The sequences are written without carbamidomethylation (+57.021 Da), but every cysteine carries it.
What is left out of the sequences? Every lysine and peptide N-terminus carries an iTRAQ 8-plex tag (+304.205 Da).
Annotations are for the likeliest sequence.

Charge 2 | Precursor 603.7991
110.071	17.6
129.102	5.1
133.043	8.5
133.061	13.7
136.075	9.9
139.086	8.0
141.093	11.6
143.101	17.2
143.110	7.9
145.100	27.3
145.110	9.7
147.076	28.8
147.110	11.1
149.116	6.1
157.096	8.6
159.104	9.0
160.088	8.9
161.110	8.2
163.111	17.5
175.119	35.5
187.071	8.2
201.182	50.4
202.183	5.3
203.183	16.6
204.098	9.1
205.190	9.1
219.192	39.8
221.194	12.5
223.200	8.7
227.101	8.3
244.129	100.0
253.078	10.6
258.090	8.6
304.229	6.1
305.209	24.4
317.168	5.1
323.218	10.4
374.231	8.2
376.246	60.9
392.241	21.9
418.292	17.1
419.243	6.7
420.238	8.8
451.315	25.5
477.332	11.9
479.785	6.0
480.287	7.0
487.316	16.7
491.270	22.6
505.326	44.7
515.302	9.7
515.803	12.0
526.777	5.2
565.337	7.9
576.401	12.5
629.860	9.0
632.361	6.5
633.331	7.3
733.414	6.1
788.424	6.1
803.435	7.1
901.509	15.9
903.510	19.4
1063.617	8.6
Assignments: 147.08 = y1 +Q, 244.13 = y2 +P, 376.25 = b1 +A, 633.33 = b3 +PC, 803.44 = b5 +LG, 227.10 = y2-NH3, 133.04 = immonium C(cam), 305.21 = intact tag
Top hit: APCLGCPQ (prob. 0.98)
Modifications: only the fixed ones; Calculated monoisotopic mass: 1205.5840 Da; Error: -0.3 ppm; Matched intensity: 25%; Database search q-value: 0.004; Neutral mass: 1205.584 Da

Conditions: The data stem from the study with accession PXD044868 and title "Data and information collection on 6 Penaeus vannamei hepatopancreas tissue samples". The sample comes from Penaeus vannamei. Experimental condition: material: hepatopancreas; treatment: white spot syndrome virus infection; time: 12 h post infection. Enzymatic digestion was performed using trypsin. The mass spectrometer used for acquisition was Q Exactive HF.